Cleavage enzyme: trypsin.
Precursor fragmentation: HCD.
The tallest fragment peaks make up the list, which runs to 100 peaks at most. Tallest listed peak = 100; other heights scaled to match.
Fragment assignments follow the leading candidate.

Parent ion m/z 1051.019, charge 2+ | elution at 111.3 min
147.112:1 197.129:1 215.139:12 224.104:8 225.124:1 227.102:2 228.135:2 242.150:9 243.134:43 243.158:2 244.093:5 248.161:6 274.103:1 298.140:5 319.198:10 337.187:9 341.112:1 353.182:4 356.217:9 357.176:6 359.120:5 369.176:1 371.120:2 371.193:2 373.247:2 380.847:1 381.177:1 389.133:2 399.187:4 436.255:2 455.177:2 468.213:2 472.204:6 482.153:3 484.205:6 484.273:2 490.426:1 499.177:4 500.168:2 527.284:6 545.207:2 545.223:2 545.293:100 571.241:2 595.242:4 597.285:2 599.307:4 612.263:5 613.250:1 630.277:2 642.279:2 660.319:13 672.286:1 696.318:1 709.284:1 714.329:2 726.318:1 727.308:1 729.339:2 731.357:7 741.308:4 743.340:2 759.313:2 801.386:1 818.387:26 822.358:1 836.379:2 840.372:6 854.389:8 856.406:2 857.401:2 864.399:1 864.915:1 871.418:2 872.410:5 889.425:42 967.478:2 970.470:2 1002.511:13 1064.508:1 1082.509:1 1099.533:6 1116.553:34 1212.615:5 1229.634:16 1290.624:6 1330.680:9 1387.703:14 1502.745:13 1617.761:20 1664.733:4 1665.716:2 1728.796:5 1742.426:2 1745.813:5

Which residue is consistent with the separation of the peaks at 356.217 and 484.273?
They sit 128.056 apart, and that matches glutamine (Q) (residue mass 128.059).

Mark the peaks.
147.11 is y1, 215.14 is a2, 225.12 is b2-H2O, 227.10 is internal-PE, 228.14 is internal-IN, 242.15 is internal-IQ, 243.13 is b2, 244.09 is internal-QD, 248.16 is y2, 274.10 is internal-DGT, 298.14 is internal-PEA, 319.20 is y3, 353.18 is internal-EIQ-H2O, 356.22 is b3, 357.18 is internal-IQD, 359.12 is internal-QDD, 371.19 is internal-EIQ, 389.13 is internal-DDGT, 399.19 is internal-PEAT, 472.20 is internal-IQDD, 484.27 is b4, 527.28 is y5-H2O, 545.29 is y5, 599.31 is b5, 660.32 is y6, 696.32 is b6-H2O, 714.33 is b6, 731.36 is y7, 818.39 is y8, 854.39 is b8-H2O, 864.40 is y17-H2O^2+, 871.42 is y9-H2O, 872.41 is b8, 889.43 is y9, 967.48 is b9-H2O, 1002.51 is y10, 1082.51 is b10-NH3, 1099.53 is b10, 1116.55 is y11, 1212.62 is b11, 1229.63 is y12, 1330.68 is y13, 1387.70 is y14, 1502.75 is y15, 1617.76 is y16, 1728.80 is y17-NH3, 1745.81 is y17

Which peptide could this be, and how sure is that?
{"IEIQDDGTINIASADPEATK": "near certain"}

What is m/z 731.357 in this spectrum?
The ion y7 gives the peak at m/z 731.357; it corresponds to the last 7 residues (ADPEATK), charge 1+.